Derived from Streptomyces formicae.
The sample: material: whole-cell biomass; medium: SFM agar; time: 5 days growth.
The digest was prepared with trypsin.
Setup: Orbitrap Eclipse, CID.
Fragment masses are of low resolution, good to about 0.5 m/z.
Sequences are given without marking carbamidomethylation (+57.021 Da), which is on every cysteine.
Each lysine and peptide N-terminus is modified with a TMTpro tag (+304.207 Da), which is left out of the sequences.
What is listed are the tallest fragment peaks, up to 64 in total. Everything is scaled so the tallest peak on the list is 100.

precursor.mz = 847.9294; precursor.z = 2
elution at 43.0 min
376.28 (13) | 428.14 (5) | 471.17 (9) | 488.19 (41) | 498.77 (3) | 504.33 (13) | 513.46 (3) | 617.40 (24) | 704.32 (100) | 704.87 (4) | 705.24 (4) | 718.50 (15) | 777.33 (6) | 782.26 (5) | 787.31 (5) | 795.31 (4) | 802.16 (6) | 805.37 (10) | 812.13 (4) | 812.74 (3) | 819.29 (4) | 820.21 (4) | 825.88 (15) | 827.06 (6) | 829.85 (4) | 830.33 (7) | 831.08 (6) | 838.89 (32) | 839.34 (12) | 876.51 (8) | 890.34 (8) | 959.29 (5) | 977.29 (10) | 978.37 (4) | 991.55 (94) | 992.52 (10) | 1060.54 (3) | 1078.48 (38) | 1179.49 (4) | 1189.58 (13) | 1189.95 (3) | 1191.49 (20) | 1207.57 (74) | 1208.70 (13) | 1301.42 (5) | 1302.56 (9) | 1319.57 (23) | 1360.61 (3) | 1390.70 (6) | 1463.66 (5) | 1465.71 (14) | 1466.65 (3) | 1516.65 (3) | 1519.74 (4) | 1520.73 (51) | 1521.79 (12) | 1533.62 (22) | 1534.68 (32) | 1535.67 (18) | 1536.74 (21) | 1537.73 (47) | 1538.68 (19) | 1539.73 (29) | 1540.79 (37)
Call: AQLTSADSEPTDR (0.99)
Elemental formula: C63[13C]7H116N18[15N]2O28 | Calculated mass: 1693.8443 Da | Error: -0.1 ppm | Matched intensity: 62% | Bond coverage: 9 of 12 | Protein: SHOCT domain-containing protein (KY5_2454, A0A291Q792) | Location: 115-127 | Protein's organism: Streptomyces formicae
Peak assignments:
488.19  y4
704.32  y6 +SE
819.29  y7 +D
890.34  y8 +A
977.29  y9 +S
1078.48  y10 +T
1191.49  y11 +L
1319.57  y12 +Q
376.28  b1 +A
504.33  b2 +Q
617.40  b3 +L
718.50  b4 +T
805.37  b5 +S
876.51  b6 +A
991.55  b7 +D
1207.57  b9 +SE
1520.73  b12 +PTD
471.17  y4-NH3
1302.56  y12-NH3
1189.58  b9-H2O
838.89  precursor-H2O++
978.37  y9 13C
992.52  b7 13C
1208.70  b9 13C
1521.79  b12 13C